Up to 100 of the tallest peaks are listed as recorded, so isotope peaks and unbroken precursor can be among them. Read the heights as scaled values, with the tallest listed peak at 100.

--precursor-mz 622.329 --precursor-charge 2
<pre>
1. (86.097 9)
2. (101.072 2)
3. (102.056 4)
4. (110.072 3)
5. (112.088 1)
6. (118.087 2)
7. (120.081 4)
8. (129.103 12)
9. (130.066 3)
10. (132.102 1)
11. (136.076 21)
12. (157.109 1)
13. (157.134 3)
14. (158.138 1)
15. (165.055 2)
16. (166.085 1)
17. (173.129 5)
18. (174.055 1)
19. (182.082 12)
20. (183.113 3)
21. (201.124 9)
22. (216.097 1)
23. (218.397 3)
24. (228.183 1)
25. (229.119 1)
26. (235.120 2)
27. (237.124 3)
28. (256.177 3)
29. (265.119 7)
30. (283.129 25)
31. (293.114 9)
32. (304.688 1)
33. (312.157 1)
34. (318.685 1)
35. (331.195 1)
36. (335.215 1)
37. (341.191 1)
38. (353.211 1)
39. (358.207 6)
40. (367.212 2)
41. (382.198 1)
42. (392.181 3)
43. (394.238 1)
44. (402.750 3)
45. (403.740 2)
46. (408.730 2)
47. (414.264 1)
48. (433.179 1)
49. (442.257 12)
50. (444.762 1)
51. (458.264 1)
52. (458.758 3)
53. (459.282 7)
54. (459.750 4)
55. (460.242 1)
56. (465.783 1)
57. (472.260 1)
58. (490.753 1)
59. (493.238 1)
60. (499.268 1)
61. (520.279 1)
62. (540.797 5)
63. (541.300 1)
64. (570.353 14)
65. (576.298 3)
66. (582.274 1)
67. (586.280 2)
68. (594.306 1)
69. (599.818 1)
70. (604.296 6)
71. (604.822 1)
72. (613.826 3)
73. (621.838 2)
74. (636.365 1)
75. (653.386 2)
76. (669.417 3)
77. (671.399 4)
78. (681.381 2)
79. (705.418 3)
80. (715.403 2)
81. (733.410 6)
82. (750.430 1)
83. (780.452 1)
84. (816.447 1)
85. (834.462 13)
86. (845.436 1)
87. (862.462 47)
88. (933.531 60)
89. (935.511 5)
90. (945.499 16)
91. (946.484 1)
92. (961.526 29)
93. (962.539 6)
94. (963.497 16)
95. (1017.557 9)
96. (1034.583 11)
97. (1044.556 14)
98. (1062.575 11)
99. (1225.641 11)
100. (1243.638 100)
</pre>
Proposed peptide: RVWKYEVTY
Chance of being right: 99%
Other possibilities: none found
Modifications: none; Chemical formula: C60H86N14O15; Calculated monoisotopic mass: 1242.6397 Da; Matched intensity: 50%; Bond coverage: 7 of 8; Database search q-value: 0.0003; Order taken from the database: R1-V2
Assigned peaks: 933.531 -> a7, 862.462 -> b6, 961.526 -> b7, 283.129 -> y2, 136.076 -> immonium Y, 570.353 -> b4, 1044.556 -> b8-H2O, 834.462 -> a6, 182.082 -> y1, 442.257 -> b3, 1062.575 -> b8, 1034.583 -> a8, 265.119 -> y2-H2O, 358.207 -> b5-H2O^2+, 733.410 -> b5, 102.056 -> immonium E, 256.177 -> b2, 705.418 -> a5, 392.181 -> internal-YEV, 715.403 -> b5-H2O, 367.212 -> b5^2+, 845.436 -> b6-NH3, 414.264 -> a3, 520.279 -> internal-KYEV, 228.183 -> a2, 382.198 -> y3, 112.088 -> immonium R-NH3, 472.260 -> b7-H2O^2+

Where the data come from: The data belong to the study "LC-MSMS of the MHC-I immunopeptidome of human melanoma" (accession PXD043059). In terms of species, the sample is from Homo sapiens. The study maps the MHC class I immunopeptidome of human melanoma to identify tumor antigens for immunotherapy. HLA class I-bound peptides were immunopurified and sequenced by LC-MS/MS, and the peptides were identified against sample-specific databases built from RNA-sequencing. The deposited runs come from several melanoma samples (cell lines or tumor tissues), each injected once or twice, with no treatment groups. Sample details: extract: MHC class I immunoprecipitated peptides. The peptides were measured without protease digestion. Instrument for these spectra: orbitrap.